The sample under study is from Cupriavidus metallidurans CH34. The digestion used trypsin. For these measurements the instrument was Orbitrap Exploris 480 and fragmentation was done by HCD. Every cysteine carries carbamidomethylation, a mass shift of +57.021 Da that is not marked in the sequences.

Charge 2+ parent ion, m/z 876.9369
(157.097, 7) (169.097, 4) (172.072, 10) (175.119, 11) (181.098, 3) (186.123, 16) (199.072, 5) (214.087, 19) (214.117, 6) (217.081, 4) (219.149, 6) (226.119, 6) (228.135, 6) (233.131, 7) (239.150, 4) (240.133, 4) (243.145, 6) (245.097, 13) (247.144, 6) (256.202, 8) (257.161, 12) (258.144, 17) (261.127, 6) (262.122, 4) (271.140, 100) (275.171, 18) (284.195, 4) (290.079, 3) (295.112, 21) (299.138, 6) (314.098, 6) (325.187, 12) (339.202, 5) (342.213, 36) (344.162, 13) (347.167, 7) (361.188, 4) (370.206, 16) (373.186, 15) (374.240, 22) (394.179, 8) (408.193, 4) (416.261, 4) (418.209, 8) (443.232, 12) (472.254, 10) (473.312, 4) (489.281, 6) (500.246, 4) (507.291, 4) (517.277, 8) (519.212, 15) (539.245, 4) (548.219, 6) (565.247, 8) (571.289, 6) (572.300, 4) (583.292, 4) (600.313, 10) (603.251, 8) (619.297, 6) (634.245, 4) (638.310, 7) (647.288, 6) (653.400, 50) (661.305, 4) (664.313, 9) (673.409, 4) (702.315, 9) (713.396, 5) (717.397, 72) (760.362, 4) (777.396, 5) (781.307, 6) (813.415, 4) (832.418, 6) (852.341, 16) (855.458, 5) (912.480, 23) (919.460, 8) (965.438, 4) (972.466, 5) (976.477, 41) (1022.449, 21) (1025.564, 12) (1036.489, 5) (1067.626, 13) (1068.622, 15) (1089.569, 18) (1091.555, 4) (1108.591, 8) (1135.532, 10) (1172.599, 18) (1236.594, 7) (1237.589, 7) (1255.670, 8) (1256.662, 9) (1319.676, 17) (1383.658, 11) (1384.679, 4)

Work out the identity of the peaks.
157.10: b2 | 243.15: a3 | 257.16: y2-H2O | 258.14: y2-NH3 | 271.14: b3 | 275.17: y2 | 342.21: a4 | 344.16: PM(ox)V internal | 361.19: NVF internal | 370.21: b4 | 374.24: y3 | 394.18: VFM(ox) internal | 408.19: FM(ox)I internal | 418.21: GNVF internal | 443.23: PM(ox)VV internal | 473.31: y4 | 489.28: a5 | 500.25: b5-NH3 | 517.28: b5 | 571.29: PM(ox)VVQ internal | 600.31: b6-CH4SO | 647.29: b6-NH3 | 653.40: y6-CH4SO | 664.31: b6 | 713.40: b7-CH4SO | 717.40: y6 | 760.36: b7-NH3 | 777.40: b7 | 832.42: y7 | 855.46: y8-CH4SO | 912.48: y9-CH4SO | 919.46: y8 | 976.48: y9 | 1025.56: y10-CH4SO | 1036.49: b10 | 1089.57: y10 | 1172.60: y11-CH4SO | 1236.59: y11 | 1237.59: y11 iso1 | 1383.66: y12

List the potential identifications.
VGNVFM(ox)IGSDPM(ox)VVQK
Estimated confidence: near certain, 99%

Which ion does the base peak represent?
m/z 271.140 corresponds to b3, i.e. the first 3 residues (VGN), charge 1+.